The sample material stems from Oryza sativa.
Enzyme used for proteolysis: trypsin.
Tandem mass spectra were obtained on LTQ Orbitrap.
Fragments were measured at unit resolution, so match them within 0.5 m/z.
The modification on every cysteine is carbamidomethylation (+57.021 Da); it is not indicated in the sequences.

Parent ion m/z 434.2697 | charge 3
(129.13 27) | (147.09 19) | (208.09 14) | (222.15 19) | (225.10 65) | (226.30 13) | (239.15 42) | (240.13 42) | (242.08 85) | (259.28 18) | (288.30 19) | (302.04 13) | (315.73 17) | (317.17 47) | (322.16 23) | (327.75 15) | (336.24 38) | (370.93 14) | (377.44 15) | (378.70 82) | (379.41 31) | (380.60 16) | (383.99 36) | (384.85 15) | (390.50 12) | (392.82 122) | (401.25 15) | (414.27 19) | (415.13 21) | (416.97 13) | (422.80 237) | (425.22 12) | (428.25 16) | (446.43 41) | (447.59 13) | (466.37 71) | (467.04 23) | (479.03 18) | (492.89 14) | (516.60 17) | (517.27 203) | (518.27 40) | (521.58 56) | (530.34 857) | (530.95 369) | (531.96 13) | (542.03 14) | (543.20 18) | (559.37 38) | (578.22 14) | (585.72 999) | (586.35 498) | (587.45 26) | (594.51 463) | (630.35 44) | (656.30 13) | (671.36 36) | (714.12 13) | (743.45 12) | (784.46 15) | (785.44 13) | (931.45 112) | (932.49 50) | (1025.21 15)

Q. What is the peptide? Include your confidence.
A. IQKPGFLAEVAK, 0.99

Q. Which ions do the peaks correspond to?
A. 317.17 y3 | 517.27 y5 | 630.35 y6 | 931.45 y9 | 466.37 y9^2 | 530.34 y10^2 | 594.51 y11^2 | 242.08 b2 | 671.36 b6 | 336.24 b6^2 | 784.46 b7 | 392.82 b7^2 | 129.13 y1-18 | 225.10 b2-17 | 518.27 y5 M+1 | 932.49 y9 M+1

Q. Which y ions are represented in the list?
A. y3, y5, y6, y9, y10 and y11.